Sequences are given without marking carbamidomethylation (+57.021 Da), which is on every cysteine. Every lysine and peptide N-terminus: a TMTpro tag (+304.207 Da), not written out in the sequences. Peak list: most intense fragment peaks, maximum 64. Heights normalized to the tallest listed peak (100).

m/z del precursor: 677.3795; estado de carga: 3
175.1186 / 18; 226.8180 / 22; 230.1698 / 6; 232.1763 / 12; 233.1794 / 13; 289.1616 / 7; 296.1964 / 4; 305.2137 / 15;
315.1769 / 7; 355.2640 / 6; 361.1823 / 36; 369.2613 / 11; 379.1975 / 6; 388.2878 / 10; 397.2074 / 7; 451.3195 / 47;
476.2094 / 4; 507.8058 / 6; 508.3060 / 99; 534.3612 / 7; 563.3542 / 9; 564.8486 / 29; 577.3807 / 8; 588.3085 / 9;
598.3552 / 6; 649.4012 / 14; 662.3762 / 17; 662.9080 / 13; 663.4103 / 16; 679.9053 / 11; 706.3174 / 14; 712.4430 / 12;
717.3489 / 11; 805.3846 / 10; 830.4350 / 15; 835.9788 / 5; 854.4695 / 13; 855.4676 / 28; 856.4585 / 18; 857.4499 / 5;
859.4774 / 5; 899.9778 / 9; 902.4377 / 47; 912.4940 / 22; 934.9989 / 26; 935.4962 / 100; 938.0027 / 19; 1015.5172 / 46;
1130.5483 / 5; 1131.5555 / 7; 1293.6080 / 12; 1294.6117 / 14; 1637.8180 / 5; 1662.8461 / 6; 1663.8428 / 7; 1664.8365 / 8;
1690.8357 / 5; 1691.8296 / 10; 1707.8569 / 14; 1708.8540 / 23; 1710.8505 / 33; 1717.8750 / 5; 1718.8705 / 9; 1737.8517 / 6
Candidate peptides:
  KYDIPVVMDS(fo)AR	0.90
Modifications: formylation on S10; Elemental formula: C78[13C]14H150N18[15N]4O26S; Calculated monoisotopic mass: 2029.1163 Da; Precursor error: +0.2 ppm; Intensity explained: 39%; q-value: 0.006; Observed mass: 2029.117 Da; Order not fixed by the main ion series: S10-A11
Explained peaks: 175.1186 = y1, 296.1964 = PVV internal, 305.2137 = cleaved tag, 361.1823 = y3, 369.2613 = b1++, 476.2094 = y4, 508.3060 = b3++, 564.8486 = b4++, 662.9080 = b6++, 663.4103 = b6++ M+1, 706.3174 = y6, 712.4430 = b7++, 805.3846 = y7, 902.4377 = y8, 1015.5172 = y9, 1130.5483 = y10, 1131.5555 = y10 M+1, 1293.6080 = y11, 1294.6117 = y11 M+1

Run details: Cleaved with trypsin. Instrument | Orbitrap Fusion Lumos.